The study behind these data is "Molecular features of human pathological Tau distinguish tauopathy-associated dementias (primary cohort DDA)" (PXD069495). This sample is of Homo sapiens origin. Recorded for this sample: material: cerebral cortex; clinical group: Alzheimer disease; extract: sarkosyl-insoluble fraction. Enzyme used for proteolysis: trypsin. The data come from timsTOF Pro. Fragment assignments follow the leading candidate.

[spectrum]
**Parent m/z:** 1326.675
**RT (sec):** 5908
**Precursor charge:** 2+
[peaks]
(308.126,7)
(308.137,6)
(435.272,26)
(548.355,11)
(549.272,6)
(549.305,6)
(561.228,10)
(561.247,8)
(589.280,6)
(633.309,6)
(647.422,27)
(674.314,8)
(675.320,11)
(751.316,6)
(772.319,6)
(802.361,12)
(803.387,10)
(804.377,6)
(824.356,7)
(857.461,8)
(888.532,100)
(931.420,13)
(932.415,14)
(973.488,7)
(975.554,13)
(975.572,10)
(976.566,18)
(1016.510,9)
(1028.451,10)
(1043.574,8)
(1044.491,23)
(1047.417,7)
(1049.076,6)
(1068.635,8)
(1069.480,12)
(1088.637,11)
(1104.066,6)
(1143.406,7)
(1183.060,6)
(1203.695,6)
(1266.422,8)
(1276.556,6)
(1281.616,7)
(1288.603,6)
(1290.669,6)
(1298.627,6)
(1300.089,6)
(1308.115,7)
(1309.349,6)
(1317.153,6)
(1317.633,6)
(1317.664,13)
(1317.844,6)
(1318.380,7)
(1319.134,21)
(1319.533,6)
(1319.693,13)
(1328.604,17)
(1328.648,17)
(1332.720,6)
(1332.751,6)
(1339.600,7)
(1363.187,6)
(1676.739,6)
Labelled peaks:
- y3, 435.27
- y4, 548.36
- y5, 647.42
- y8, 888.53
- y9, 975.55
- y10, 1088.64
- y11, 1203.70
- y12, 1332.72
- b5, 561.23
- b6, 674.31
- b7, 802.36
- b8, 931.42
- b9, 1044.49
- a9, 1016.51
- p-H2O 2+, 1317.66
- b8 isotope, 932.42
Top hit: GPNEYIQEIEFEN(deam)LSPGSVIIFR
Estimated confidence: leaning, 70%
Competing matches: GPNEYIQEIEFENLSPGSVIIFR at M+1 - doubtful, 30%
The extra dalton could be deamidation or an isotope peak.
From protein: Glycogen debranching enzyme (AGL, P35573) | Protein's organism: Homo sapiens | Precursor neutral mass: 2651.335 Da